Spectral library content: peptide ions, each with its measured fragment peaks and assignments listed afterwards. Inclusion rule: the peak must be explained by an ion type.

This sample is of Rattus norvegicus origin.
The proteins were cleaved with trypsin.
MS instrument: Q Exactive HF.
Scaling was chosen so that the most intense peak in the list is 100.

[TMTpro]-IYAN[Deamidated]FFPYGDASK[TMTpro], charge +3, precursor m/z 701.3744
120.081 -- 93 = Imm-F
136.076 -- 12 = Imm-Y
233.128 -- 25 = int(PY-CO)
261.124 -- 10 = int(PY)
305.214 -- 12 = whole tag
318.145 -- 7 = int(PYG)
390.304 -- 11 = a1
418.298 -- 36 = b1
433.172 -- 14 = int(PYGD)
451.320 -- 26 = y1
538.352 -- 29 = y2
581.362 -- 13 = b2
609.389 -- 20 = y3
652.400 -- 9 = b3
724.416 -- 11 = y4
767.425 -- 100 = b4
781.437 -- 39 = y5
886.500 -- 14 = a5
914.494 -- 63 = b5
944.501 -- 15 = y6
1033.569 -- 15 = a6
1041.553 -- 32 = y7
1061.563 -- 34 = b6
Confidence: high

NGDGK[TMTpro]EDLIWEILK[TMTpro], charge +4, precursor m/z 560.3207
159.092 -- 49 = Imm-W
172.071 -- 6 = b2
305.214 -- 16 = whole tag
316.129 -- 8 = int(WE)
451.320 -- 100 = y1
490.331 -- 7 = int(GK[TMTpro])
564.403 -- 65 = y2
677.380 -- 5 = int(K[TMTpro]ED)
677.488 -- 13 = y3
734.400 -- 17 = int(DGK[TMTpro]E)
759.395 -- 6 = b5-NH3
776.422 -- 5 = b5
1002.475 -- 8 = b7-H2O
1003.465 -- 8 = b7-NH3
1020.490 -- 16 = b7
1105.580 -- 5 = a8
1116.550 -- 10 = b8-NH3
1133.575 -- 12 = b8
1561.781 -- 5 = b11
Confidence: high

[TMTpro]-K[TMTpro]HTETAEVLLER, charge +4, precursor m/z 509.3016
110.071 -- 33 = Imm-H
175.119 -- 38 = y1
287.135 -- 9 = y2-NH3
304.162 -- 16 = y2
400.219 -- 8 = y3-NH3
417.245 -- 52 = y3
530.329 -- 90 = y4
629.398 -- 64 = y5
737.516 -- 47 = b1
740.430 -- 15 = y6-H2O
758.440 -- 61 = y6
829.477 -- 43 = y7
846.580 -- 51 = a2
874.575 -- 96 = b2
930.525 -- 46 = y8
947.628 -- 18 = a3
957.612 -- 44 = b3-H2O
975.622 -- 45 = b3
1059.568 -- 10 = y9
1076.670 -- 24 = a4
1086.654 -- 28 = b4-H2O
1104.666 -- 65 = b4
1177.719 -- 10 = a5
1187.702 -- 100 = b5-H2O
1205.713 -- 51 = b5
1258.740 -- 16 = b6-H2O
1276.750 -- 44 = b6
1377.799 -- 14 = a7
1387.782 -- 18 = b7-H2O
1405.792 -- 78 = b7
1504.860 -- 9 = b8
Confidence: high